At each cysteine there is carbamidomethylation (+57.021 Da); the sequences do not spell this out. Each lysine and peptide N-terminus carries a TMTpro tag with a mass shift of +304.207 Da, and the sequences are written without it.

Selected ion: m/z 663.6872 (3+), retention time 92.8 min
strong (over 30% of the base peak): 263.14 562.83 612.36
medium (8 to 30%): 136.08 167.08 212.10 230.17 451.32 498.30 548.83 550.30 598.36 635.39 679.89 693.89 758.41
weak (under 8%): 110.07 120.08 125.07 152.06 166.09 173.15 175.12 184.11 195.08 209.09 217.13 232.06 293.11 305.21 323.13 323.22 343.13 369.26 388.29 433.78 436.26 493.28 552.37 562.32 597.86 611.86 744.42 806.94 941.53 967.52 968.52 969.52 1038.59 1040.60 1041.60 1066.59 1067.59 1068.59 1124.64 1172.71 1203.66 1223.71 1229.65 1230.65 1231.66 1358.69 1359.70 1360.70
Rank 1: KEEEVYEPNPF (confidence 99%)
Molecular formula: C79[13C]14H139N15[15N]4O28
Intensity explained: 60%
Cleavages seen: 10 of 10
Protein match: Muscular LMNA-interacting protein (MLIP, Q5VWP3)
Residues: 882-892
Species: Homo sapiens
Observed mass: 1988.040 Da
Marked peaks: 120.08 is imm. F; 136.08 is imm. Y; 166.09 is y1; 184.11 is int(PN-CO); 212.10 is int(PN); 263.14 is y2; 293.11 is int(YE); 305.21 is intact tag; 369.26 is b1++; 433.78 is b2++; 498.30 is b3++; 562.83 is b4++; 612.36 is b5++; 693.89 is b6++; 758.41 is b7++; 806.94 is b8++; 1124.64 is b4; 1223.71 is b5

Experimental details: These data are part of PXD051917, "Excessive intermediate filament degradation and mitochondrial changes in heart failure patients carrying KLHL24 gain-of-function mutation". This sample is of Homo sapiens origin. Proteolytic enzyme: trypsin. Data were collected with HCD fragmentation on Orbitrap Exploris 480.